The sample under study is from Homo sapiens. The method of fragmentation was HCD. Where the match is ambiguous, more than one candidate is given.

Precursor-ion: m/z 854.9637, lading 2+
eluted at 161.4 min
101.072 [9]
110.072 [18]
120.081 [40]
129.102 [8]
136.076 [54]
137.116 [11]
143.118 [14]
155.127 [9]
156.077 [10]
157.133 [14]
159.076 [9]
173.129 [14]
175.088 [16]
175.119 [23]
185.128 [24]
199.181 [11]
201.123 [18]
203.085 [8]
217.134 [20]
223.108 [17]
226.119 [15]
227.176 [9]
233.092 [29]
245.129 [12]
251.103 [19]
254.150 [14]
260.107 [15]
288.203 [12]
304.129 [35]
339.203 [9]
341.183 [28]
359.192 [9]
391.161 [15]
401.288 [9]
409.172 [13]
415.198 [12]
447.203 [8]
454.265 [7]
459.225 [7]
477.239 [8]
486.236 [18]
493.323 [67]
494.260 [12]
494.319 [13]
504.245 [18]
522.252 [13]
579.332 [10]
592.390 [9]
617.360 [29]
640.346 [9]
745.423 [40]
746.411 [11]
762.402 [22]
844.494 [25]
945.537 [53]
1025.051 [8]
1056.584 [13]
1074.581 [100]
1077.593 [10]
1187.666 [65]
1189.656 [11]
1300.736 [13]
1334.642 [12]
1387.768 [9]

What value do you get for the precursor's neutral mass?
Result 1707.913 Da; calc: (m/z − 1.00728) × 2.

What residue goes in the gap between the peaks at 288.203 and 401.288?
The gap amounts to 113.085; the matching residue is leucine or isoleucine (L/I) at residue mass 113.084.

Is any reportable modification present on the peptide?
Negative.

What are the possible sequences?
YSASLIETVQSEIIR
How sure: near certain, 99%

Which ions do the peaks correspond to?
y1 at 175.119 | y2 at 288.203 | y3 at 401.288 | y5 at 617.360 | y6 at 745.423 | y7 at 844.494 | y8 at 945.537 | y9 at 1074.581 | y10 at 1187.666 | y11 at 1300.736 | y12 at 1387.768 | b2 at 251.103 | b4 at 409.172 | b5 at 522.252 | b2-H2O at 233.092 | b3-H2O at 304.129 | b4-H2O at 391.161 | b5-H2O at 504.245 | a2 at 223.108 | a5 at 494.260 | internal-SA at 159.076 | internal-SL-CO at 173.129 | internal-LI-CO at 199.181 | internal-SL at 201.123 | internal-LI at 227.176 | internal-SASL at 359.192 | Q immonium at 101.072 | Y immonium at 136.076

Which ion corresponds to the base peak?
It is y9 at m/z 1074.581: the last 9 residues (ETVQSEIIR), charge 1+.